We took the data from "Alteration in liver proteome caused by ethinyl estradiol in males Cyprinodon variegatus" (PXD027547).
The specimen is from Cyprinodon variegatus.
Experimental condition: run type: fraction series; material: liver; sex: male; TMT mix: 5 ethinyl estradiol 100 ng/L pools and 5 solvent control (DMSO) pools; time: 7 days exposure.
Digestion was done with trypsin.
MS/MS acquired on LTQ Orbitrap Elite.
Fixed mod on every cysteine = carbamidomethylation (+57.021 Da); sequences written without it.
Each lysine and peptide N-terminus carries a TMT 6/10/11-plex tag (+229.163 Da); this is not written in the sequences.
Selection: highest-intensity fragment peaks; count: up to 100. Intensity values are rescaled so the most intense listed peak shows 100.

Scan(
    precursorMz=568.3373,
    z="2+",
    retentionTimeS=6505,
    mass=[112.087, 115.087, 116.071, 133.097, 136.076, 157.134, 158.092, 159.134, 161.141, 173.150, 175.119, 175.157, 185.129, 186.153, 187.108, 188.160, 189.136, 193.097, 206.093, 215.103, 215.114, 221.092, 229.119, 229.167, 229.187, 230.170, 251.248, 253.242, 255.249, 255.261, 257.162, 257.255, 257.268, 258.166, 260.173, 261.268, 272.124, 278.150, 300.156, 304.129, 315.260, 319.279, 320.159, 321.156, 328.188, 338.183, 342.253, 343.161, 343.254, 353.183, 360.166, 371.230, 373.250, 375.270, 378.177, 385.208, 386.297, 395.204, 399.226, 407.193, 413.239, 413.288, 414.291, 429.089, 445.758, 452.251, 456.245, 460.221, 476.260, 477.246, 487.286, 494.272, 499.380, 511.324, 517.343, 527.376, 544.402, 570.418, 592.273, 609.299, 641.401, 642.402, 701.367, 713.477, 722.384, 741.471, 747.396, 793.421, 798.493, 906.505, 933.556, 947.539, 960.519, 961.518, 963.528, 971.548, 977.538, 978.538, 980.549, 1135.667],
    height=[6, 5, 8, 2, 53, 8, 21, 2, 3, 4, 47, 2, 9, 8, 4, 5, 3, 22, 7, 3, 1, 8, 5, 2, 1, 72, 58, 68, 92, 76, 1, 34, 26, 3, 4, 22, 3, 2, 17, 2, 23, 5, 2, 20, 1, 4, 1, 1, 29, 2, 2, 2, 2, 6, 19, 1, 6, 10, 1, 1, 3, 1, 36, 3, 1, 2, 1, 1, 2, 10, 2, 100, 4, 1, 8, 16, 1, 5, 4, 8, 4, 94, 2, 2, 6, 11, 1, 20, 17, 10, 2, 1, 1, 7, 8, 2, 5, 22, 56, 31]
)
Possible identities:
1. LAIDVGYR | confident
Matched intensity: 55%; Bonds covered: 7 of 7; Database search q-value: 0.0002; Organism: Cyprinodon variegatus; Neutral mass: 1134.660 Da; Order taken from the database: none
Matched peaks:
494.272  y4
642.402  b4
230.170  cleaved tag
136.076  imm(Y)
175.119  y1
414.291  b2
1135.667  p
343.254  b1
315.260  a1
193.097  internal GY-CO
158.092  y1-NH3
321.156  y2-NH3
793.421  y7
378.177  y3-NH3
798.493  b6
300.156  internal AID
527.376  b3
741.471  b5
395.204  y3
477.246  y4-NH3
185.129  internal AI
221.092  internal GY
609.299  y5
157.134  internal AI-CO
386.297  a2
112.087  imm(R-NH3)
722.384  y6
229.119  internal ID
592.273  y5-NH3
338.183  y2
187.108  internal DV-CO
499.380  a3
215.103  internal DV
272.124  internal DVG
713.477  a5
353.183  y6-NH3++
320.159  internal VGY
476.260  y4-H2O
328.188  internal IDV
385.208  internal IDVG
399.226  internal AIDV